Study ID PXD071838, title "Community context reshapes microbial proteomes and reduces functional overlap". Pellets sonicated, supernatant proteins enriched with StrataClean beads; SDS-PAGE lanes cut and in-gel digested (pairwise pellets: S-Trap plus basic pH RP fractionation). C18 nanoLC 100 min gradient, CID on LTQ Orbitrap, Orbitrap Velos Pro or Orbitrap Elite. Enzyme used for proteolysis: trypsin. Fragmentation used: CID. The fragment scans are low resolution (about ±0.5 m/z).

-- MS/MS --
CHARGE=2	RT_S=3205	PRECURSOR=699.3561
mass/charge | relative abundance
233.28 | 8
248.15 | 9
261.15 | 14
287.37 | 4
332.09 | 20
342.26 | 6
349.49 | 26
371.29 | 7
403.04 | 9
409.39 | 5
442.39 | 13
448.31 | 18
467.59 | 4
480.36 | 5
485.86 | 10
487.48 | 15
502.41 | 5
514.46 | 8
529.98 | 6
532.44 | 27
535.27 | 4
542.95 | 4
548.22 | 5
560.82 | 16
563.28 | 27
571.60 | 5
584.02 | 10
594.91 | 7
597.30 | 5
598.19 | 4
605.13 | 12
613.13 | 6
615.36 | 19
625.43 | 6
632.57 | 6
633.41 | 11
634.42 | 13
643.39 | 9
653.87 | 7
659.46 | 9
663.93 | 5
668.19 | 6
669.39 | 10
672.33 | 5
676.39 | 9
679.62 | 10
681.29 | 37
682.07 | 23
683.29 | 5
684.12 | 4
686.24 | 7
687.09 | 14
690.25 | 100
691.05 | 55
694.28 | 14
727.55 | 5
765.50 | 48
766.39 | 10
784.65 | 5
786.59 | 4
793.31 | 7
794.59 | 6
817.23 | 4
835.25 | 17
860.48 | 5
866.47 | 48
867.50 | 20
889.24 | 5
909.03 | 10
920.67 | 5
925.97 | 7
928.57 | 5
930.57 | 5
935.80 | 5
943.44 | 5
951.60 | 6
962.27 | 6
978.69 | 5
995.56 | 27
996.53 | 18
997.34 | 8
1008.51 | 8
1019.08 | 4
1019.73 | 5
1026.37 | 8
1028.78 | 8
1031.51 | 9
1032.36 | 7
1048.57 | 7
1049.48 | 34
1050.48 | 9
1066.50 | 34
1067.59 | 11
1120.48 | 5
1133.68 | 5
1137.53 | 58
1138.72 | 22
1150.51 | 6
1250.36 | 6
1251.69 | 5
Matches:
1) LFAAETAMDVTTK [0.99]
PTMs: none; Elemental formula: C61H100N14O21S; Monoisotopic mass: 1396.6908 Da; Observed mass: 1396.698 Da; Order taken from the database: L1-F2
Explained peaks:
mz,ion
233.28,a2
248.15,y2
261.15,b2
332.09,b3 or y3-17
403.04,b4
448.31,y4
532.44,b5
563.28,y5
615.36,b6-18
633.41,b6
676.39,y6-18 or a7
690.25,precursor-18(2+)
694.28,y6
765.50,y7
766.39,y7 isotope
835.25,b8
866.47,y8
867.50,y8 isotope
995.56,y9
996.53,y9 isotope
1031.51,b10-18
1032.36,b10-18 isotope
1048.57,y10-18
1049.48,b10
1050.48,b10 isotope
1066.50,y10
1067.59,y10 isotope
1120.48,y11-17
1137.53,y11
1138.72,y11 isotope
1150.51,b11
1251.69,b12